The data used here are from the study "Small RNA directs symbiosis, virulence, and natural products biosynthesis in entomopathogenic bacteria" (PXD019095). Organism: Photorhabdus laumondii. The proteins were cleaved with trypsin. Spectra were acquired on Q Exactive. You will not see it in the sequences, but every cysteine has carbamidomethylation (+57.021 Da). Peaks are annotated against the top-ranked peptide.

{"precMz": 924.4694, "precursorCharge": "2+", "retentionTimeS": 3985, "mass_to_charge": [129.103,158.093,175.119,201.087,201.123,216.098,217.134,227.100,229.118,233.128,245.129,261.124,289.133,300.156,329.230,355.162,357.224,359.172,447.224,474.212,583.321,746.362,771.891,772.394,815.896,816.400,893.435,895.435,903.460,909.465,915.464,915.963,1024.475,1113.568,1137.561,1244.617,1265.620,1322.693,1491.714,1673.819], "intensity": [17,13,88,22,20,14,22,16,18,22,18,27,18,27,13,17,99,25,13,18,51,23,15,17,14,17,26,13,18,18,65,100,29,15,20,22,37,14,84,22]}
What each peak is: 175.119 y1 +R | 893.435 y8 | 447.224 y8++ | 1024.475 y9 +M | 1137.561 y10 +L | 1265.620 y11 +Q | 1491.714 y13 +PE | 746.362 y13++ | 201.123 b2 +IS | 357.224 b3 +R | 583.321 b5 +PE | 1113.568 b10 | 1244.617 b11 +M | 771.891 b14++ +INA | 1673.819 b15 +M | 158.093 y1-NH3 | 289.133 y2-NH3 | 474.212 y4-NH3 | 815.896 y14-NH3++ | 329.230 a3 | 915.464 precursor-H2O++ | 915.963 precursor-NH3++ | 217.134 internal LM-CO | 227.100 internal PE | 245.129 internal LM | 355.162 internal PEQ | 359.172 internal MIN | 772.394 b14++ isotope | 816.400 y14-NH3++ isotope
Peptide call: ISRPEQLMSAMINAMR
ID confidence: 0.99
Close rivals: n/a
Theoretical neutral mass: 1846.9216 Da | Share of listed intensity explained: 82% | Bond coverage: 10 of 15 | Organism: Photorhabdus laumondii | Order taken from the database: I1-S2, P4-E5, S9-A10, I12-A14